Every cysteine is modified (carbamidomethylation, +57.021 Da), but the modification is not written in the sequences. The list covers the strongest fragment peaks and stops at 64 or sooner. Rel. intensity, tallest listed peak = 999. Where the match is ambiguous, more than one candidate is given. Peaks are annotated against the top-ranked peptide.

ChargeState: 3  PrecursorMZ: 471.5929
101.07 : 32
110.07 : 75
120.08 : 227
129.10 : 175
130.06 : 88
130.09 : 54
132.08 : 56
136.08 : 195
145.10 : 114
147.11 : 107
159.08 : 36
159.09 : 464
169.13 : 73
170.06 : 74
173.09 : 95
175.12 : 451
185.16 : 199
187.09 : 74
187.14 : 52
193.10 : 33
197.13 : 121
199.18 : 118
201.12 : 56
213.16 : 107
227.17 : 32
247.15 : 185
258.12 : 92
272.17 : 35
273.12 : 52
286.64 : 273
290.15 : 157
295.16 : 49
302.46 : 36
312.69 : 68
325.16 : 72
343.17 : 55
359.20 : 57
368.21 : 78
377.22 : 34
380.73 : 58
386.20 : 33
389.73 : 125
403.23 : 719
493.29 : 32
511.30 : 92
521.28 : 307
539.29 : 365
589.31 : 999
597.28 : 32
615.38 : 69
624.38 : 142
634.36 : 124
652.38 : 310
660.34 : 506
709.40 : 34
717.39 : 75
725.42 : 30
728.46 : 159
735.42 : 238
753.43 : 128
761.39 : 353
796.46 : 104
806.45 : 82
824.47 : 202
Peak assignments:
y1 +R 175.12
y2 +D 290.15
y3 +L 403.23
y4 +W 589.31
y4²⁺ 295.16
y5 +A 660.34
y6 +T 761.39
b3 +EGR 343.17
b5 +PV 539.29
b6 +L 652.38
b7 +T 753.43
b7²⁺ 377.22
b8 +A 824.47
y2-NH3 273.12
y3-NH3 386.20
y4-NH3²⁺ 286.64
b3-H2O 325.16
b5-H2O 521.28
b6-H2O 634.36
b7-H2O 735.42
b7-H2O²⁺ 368.21
b8-H2O 806.45
a2 159.08
a5 511.30
a6 624.38
a7 725.42
a8 796.46
internal TA-CO 145.10
internal PV-CO 169.13
internal TA 173.09
internal VL-CO 185.16
internal PV 197.13
internal VL 213.16
internal AW 258.12
imm W 159.09
Call: EGRPVLTAWLDR (confident, 99%)
Modifications: none
Formula: C63H101N19O18
Precursor error: -0.2 ppm
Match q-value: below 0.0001
Protein match: glutathione transferase (100118227, A0A7M6UDL9)
Protein's organism: Nasonia vitripennis
Measured neutral mass: 1411.757 Da

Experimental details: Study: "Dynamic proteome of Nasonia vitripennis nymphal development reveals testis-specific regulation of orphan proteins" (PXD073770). The material is from Nasonia vitripennis. Peptides were produced with trypsin as the protease. The measurements were made on Q Exactive HF.